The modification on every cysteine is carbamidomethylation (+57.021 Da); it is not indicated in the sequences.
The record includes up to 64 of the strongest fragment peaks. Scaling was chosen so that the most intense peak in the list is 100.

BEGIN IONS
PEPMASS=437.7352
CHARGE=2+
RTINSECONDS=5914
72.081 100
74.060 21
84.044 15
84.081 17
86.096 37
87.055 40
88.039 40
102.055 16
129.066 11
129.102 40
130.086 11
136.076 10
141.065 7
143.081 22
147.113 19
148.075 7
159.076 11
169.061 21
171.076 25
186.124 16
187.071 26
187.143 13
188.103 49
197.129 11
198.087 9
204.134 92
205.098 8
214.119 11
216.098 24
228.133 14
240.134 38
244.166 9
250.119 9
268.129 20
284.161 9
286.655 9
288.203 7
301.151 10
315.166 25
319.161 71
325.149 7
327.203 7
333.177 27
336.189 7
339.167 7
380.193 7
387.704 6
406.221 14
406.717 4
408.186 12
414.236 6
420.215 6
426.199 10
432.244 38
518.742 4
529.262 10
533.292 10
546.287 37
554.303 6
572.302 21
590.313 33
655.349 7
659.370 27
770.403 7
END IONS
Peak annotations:
| m/z | ion |
|---|---|
| 147.113 | y1 +K |
| 204.134 | y2 +G |
| 333.177 | y3 +E |
| 432.244 | y4 +V |
| 546.287 | y5 +N |
| 659.370 | y6 +L |
| 216.098 | b2 +NT |
| 129.102 | y1-18 |
| 130.086 | y1-17 |
| 186.124 | y2-18 |
| 315.166 | y3-18 |
| 414.236 | y4-18 |
| 529.262 | y5-17 |
| 198.087 | b2-18 |
| 426.199 | b4-17 |
| 87.055 | a1 |
| 188.103 | a2 |
| 159.076 | internal-EG-28 |
| 169.061 | internal-EG-18 |
| 187.071 | internal-EG |
| 214.119 | internal-NV |
| 228.133 | internal-LN |
| 327.203 | internal-LNV |
| 72.081 | imm V |
| 74.060 | imm T |
| 84.044 | imm E-18 |
| 84.081 | imm K-17 |
| 86.096 | imm L/I |
| 102.055 | imm E |
Interpretation: NTLNVEGK [secure]
Mods: none; Elemental formula: C36H63N11O14; Error: +0.3 ppm; Explained intensity: 61%; Neutral mass: 873.456 Da; Stretches of unproven order: N1-T2

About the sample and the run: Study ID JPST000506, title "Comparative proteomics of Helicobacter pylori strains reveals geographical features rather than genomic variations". Sample conditions: organism: Helicobacter pylori. Peptides were generated by digestion with trypsin.